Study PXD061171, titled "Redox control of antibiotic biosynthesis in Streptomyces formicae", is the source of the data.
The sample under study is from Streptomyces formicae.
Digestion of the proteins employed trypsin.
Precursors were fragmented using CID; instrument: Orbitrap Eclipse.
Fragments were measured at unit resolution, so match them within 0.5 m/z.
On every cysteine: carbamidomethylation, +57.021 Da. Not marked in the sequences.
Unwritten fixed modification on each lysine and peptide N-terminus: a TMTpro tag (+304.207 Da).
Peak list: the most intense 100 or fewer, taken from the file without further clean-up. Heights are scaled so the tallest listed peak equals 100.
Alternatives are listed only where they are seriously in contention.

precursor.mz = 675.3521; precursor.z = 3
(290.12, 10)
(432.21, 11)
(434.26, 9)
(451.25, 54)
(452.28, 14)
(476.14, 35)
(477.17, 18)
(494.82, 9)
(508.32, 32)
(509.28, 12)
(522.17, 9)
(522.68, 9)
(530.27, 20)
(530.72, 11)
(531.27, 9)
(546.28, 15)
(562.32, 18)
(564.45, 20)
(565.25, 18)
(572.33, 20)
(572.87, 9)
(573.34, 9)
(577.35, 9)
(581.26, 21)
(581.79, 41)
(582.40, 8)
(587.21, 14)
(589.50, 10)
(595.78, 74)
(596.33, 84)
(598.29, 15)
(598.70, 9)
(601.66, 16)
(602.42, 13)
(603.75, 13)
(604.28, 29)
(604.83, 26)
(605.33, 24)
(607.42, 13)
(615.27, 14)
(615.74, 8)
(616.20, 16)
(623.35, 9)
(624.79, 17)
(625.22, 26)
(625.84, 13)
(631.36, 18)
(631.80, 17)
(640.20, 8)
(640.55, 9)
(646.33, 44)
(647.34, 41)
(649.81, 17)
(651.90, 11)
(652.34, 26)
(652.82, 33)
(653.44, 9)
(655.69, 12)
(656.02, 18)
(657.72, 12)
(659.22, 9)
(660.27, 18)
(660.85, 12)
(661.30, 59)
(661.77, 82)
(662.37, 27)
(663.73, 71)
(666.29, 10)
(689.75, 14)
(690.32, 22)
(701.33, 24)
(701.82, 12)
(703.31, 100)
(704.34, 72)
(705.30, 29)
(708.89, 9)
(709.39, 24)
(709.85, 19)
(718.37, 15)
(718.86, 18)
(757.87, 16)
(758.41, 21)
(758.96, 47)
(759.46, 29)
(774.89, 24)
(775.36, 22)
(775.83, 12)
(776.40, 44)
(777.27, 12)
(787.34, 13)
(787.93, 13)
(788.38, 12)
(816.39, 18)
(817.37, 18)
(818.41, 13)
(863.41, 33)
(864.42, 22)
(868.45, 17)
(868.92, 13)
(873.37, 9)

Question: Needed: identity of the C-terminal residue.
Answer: The residue is arginine (R).

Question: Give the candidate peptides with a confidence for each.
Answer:
  EQVDSPTFLGGLWDR [0.99]

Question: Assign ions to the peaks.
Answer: y2 = 290.12 | b1 = 434.26 | y3 = 476.14 | b2 = 562.32 | y10^2 = 581.79 | b8-H2O^2 = 595.78 | b8^2 = 604.83 | y11^2 = 624.79 | y5 = 646.33 | b9^2 = 661.77 | y6 = 703.31 | b11^2 = 718.37 | b4-H2O = 758.41 | b12^2 = 774.89 | b4 = 776.40 | b4 iso1 = 777.27 | y7 = 816.39 | b5 = 863.41 | b5 iso1 = 864.42

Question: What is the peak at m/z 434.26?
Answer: The m/z 434.26 peak is b1, meaning the first residue (E), charge 1+.